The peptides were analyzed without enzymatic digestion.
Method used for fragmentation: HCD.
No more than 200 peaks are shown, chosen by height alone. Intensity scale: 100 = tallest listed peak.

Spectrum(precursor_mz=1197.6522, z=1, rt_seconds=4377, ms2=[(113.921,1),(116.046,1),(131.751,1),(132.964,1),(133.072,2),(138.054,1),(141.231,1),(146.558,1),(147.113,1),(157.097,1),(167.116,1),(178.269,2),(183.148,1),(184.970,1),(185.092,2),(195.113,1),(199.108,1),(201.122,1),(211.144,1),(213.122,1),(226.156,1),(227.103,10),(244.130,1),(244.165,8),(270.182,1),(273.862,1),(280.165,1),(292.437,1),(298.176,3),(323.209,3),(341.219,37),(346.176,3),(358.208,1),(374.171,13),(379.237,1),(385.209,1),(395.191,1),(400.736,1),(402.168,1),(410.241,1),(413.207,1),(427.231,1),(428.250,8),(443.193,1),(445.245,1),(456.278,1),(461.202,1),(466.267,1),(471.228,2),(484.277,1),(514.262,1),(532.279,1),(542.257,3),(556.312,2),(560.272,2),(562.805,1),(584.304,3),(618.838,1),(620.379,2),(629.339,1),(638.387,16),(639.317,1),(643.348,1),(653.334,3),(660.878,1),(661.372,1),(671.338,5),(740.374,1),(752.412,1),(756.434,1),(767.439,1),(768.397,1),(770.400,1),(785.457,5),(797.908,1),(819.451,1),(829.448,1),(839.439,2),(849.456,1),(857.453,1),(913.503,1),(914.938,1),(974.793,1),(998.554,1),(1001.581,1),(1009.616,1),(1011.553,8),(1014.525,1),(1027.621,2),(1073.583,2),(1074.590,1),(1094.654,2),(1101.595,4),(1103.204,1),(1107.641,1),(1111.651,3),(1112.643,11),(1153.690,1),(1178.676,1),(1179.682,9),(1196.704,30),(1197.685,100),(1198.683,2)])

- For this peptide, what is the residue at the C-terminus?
  The residue is lysine (K).

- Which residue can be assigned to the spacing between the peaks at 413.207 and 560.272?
  The distance between the peaks is 147.065, which fits the residue mass of phenylalanine (F), 147.068.

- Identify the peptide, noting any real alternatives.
  SVPEFPLSPPK
Posterior probability: 0.99
Close rivals: n/a

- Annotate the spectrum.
  147.11 is y1; 244.17 is y2; 341.22 is y3; 428.25 is y4; 638.39 is y6; 785.46 is y7; 1011.55 is y9; 413.21 is b4; 560.27 is b5; 770.40 is b7; 226.16 is y2-H2O; 323.21 is y3-H2O; 410.24 is y4-H2O; 620.38 is y6-H2O; 767.44 is y7-H2O; 542.26 is b5-H2O; 639.32 is b6-H2O; 839.44 is b8-H2O; 385.21 is a4; 532.28 is a5; 157.10 is internal SP-CO; 167.12 is internal PP-CO; 183.15 is internal PL-CO; 185.09 is internal SP; 195.11 is internal PP; 199.11 is internal PE-CO; 201.12 is internal LS; 211.14 is internal PL; 227.10 is internal PE; 280.17 is internal PLS-H2O; 298.18 is internal PLS; 374.17 is internal PEF; 445.25 is internal FPLS; 584.30 is internal PEFPL; 671.34 is internal PEFPLS